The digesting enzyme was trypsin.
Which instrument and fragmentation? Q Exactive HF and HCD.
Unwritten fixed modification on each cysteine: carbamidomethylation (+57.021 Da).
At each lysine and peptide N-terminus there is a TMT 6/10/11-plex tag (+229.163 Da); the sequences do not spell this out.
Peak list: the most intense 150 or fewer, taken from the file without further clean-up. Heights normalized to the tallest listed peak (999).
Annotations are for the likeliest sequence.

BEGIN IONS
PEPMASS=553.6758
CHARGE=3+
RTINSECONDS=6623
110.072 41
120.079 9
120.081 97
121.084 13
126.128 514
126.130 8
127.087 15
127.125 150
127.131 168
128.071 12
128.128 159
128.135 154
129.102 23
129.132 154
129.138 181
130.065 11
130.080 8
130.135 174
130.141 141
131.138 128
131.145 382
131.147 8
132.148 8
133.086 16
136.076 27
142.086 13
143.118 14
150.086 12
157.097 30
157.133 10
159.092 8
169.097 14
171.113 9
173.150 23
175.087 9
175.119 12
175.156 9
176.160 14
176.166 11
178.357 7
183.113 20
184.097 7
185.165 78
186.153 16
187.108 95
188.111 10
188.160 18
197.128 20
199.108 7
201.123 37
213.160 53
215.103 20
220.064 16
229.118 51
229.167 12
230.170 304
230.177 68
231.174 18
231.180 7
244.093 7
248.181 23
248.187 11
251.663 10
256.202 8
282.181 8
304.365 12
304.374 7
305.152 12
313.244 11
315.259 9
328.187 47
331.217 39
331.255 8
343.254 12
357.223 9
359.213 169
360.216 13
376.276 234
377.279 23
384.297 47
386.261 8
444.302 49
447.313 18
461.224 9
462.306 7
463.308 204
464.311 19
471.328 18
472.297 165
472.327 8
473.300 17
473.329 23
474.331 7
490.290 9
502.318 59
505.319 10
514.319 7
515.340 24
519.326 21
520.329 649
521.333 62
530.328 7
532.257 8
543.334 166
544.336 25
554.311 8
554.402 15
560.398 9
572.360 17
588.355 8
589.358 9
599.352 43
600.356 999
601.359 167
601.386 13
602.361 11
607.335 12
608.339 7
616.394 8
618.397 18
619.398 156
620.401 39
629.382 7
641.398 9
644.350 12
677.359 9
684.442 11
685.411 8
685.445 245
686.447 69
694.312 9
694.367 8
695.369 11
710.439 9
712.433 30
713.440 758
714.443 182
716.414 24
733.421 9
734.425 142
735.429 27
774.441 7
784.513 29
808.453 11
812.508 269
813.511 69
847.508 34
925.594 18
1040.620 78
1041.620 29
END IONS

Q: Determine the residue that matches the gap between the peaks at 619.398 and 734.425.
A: The match is aspartate (D): gap 115.027, residue mass 115.027.

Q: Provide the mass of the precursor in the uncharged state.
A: Take the m/z, subtract 1.00728, multiply what remains by 3, and you get 1658.006 Da.

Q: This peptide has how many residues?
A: It has 12 residues.

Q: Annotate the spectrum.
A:
376.276  y1 +K
463.308  y2 +S
520.329  y3 +G
619.398  y4 +V
734.425  y5 +D
847.508  y6 +L
359.213  b1 +E
472.297  b2 +I
543.334  b3 +A
600.356  b4 +G
713.440  b5 +I
812.508  b6 +V
925.594  b7 +L
1040.620  b8 +D
502.318  y3-H2O
251.663  y3-H2O(2+)
601.386  y4-H2O
716.414  y5-H2O
331.217  a1
444.302  a2
515.340  a3
572.360  a4
685.445  a5
784.513  a6
129.102  int(VG-CO)
143.118  int(GI-CO)
157.097  int(VG)
171.113  int(GI)
185.165  int(IV-CO)
187.108  int(DV-CO)
201.123  int(LD-CO)
213.160  int(IV)
215.103  int(DV)
229.118  int(LD)
328.187  int(VLD)
230.170  cleaved tag
126.128  reporter ion
126.130  reporter ion
127.125  reporter ion
127.131  reporter ion
128.128  reporter ion
128.135  reporter ion
129.132  reporter ion
129.138  reporter ion
130.135  reporter ion
130.141  reporter ion
131.138  reporter ion
131.145  reporter ion
131.147  reporter ion
132.148  reporter ion isotope
188.111  int(DV-CO) isotope
231.174  cleaved tag isotope
360.216  b1 isotope
377.279  y1 isotope
464.311  y2 isotope
473.300  b2 isotope
521.333  y3 isotope
544.336  b3 isotope
601.359  b4 isotope
602.361  b4 2nd isotope
620.401  y4 isotope
686.447  a5 isotope
714.443  b5 isotope
735.429  y5 isotope
813.511  b6 isotope
1041.620  b8 isotope

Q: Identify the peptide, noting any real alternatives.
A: EIAGIVLDVGSK, 0.99